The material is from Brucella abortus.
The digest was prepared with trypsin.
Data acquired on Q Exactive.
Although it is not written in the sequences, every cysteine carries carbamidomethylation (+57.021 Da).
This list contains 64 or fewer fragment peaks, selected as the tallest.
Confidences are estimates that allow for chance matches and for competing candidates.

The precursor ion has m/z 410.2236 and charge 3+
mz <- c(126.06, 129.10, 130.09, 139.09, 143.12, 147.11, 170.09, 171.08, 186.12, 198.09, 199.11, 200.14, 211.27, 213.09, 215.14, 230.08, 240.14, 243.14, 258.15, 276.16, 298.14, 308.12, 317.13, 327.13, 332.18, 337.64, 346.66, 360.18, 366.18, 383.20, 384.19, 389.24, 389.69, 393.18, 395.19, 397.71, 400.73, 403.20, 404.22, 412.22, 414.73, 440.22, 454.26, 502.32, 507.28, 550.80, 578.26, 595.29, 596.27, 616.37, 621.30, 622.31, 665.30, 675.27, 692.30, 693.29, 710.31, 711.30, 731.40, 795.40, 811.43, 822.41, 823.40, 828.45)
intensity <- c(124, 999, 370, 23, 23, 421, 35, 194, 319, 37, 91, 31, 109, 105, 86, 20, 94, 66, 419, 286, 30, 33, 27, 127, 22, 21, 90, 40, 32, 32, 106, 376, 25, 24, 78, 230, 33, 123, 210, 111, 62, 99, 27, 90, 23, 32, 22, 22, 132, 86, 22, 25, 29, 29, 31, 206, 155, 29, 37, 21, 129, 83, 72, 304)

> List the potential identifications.
  QSGKPDNIIEK 0.99

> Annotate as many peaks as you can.
y1-H2O 129.10 | y1 147.11 | y2-H2O 258.15 | y3 389.24 | internal GK 186.12 | y7 828.45 | y2 276.16 | prec-H2O 3+ 404.22 | b7-NH3 710.31 | b6-NH3 596.27 | y7-NH3 811.43 | internal PDN 327.13 | b4-NH3 384.19 | internal PD 213.09 | internal PDNI 440.22 | y4 502.32 | y5 616.37 | internal IE-CO 215.14 | b8-H2O 822.41 | b8-NH3 823.40 | internal IE 243.14 | y7 2+ 414.73 | y6 731.40 | b2-H2O 198.09 | b4-H2O 383.20 | y10 2+ 550.80 | b6-H2O 2+ 298.14 | y9 2+ 507.28 | b6-H2O 595.29 | internal DN 230.08

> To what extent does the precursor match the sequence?
The theoretical m/z is 410.2226, which gives an error of +2.5 ppm.

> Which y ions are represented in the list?
y1, y2, y3, y4, y5, y6, y7, y9 and y10.

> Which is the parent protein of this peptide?
Elongation factor Ts (tsf, Q57CX8), residues 221 to 231.